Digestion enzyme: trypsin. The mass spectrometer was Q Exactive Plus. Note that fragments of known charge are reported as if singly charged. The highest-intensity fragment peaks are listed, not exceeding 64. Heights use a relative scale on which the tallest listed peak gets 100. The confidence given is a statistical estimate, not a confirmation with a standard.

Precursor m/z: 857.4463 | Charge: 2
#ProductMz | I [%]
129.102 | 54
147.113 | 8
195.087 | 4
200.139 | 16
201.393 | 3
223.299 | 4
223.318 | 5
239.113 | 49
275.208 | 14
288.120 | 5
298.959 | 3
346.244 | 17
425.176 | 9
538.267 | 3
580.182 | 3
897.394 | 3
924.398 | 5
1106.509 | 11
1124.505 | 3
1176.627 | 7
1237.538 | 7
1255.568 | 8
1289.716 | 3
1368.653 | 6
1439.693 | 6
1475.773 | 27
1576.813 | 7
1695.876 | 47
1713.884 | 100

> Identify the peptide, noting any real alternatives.
* HTGEIEQELSMIAKK | almost certain, 99%

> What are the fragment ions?
y1-H2O at 129.102; y1 at 147.113; internal-AK at 200.139; b2 at 239.113; y2 at 275.208; internal-TGE at 288.120; y3 at 346.244; b4 at 425.176; b5 at 538.267; b8 at 924.398; b10-H2O at 1106.509; b10 at 1124.505; y10 at 1176.627; b11-H2O at 1237.538; b11 at 1255.568; y11 at 1289.716; b12 at 1368.653; b13 at 1439.693; y13 at 1475.773; y14 at 1576.813; prec at 1713.884

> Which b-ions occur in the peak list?
b2, b4, b5, b8, b10, b11, b12 and b13.

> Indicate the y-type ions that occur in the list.
y1, y2, y3, y10, y11, y13 and y14.

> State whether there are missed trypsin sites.
Total missed: 1 (after K14).

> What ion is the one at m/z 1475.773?
Identity of m/z 1475.773: y13 - the last 13 residues (GEIEQELSMIAKK), charge 1+.